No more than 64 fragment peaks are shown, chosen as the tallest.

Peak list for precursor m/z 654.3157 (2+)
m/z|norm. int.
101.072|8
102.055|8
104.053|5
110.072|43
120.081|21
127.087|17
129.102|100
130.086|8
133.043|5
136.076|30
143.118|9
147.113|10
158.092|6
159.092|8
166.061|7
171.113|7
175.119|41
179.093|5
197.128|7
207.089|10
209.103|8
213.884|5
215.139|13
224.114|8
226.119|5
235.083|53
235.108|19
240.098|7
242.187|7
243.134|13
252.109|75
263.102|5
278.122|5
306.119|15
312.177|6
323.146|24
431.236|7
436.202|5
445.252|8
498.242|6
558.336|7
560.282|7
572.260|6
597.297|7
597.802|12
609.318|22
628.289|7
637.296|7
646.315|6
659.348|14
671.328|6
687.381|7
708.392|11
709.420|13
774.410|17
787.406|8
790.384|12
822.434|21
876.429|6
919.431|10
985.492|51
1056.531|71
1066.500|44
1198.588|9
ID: NHAYNVGVMFR
How sure: good
Mods: none | Formula: C58H86N18O15S | Calculated monoisotopic mass: 1306.6241 Da | Precursor mass error: -5.5 ppm | Share of listed intensity explained: 52% | Neutral mass: 1306.617 Da
Peak annotations: Imm-M = 104.05, Imm-H = 110.07, Imm-F = 120.08, Imm-Y = 136.08, y1-17 = 158.09, y1 = 175.12, internal HA = 209.10, a2 = 224.11, b2-17 = 235.08, internal AY = 235.11, b2 = 252.11, b3-17 = 306.12, b3 = 323.15, y3-17 = 436.20, y10^2 = 597.30, y5 = 609.32, y6 = 708.39, y7 = 822.43, y8 = 985.49, y9 = 1056.53
Looks chimeric with: IKFEMEQNLR (2+, m/z 654.34): b2 = 242.19, y5 = 659.35, y6 = 790.38, y7 = 919.43, y8 = 1066.50

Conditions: Sampled organism(s): Dreissena polymorpha. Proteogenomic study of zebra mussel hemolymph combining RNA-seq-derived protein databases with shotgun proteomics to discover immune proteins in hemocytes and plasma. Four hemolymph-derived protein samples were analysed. Protease: trypsin. Spectra were acquired on Q Exactive.